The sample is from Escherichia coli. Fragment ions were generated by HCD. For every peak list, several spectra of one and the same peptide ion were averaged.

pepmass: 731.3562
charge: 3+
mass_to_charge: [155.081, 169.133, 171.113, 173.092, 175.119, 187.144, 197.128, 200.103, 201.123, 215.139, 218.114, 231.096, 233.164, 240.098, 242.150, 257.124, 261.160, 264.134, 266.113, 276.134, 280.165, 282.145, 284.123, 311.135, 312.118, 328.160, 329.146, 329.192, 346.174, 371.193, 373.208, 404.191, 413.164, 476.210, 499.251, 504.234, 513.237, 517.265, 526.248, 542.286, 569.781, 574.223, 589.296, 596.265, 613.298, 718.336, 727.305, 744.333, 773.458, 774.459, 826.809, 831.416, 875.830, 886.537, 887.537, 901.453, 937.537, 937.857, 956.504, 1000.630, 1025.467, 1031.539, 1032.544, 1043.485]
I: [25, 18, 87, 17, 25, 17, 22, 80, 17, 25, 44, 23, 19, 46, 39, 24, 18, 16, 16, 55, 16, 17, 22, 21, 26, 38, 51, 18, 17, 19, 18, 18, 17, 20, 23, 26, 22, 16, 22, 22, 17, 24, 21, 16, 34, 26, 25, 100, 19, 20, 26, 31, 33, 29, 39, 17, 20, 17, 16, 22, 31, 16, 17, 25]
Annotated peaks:
- 171.11: b2
- 200.10: y2-H2O
- 218.11: y2
- 242.15: b3
- 328.16: y3-H2O
- 329.15: y3-NH3
- 346.17: y3
- 371.19: b4
- 404.19: internal FQQ
- 476.21: y4-NH3
- 499.25: b6
- 542.29: internal PTTIE
- 589.30: y5-NH3
- 596.27: b7-NH3
- 613.30: b7
- 718.34: y6-NH3
- 727.31: b8-NH3
- 744.33: b8
- 1025.47: b11-H2O
- 1043.49: b11
Putative IDs: {"AVAEGANMPTTIEATELFQQA": 0.90}
Molecular formula: C94H150N24O34S; Calculated mass: 2191.0467 Da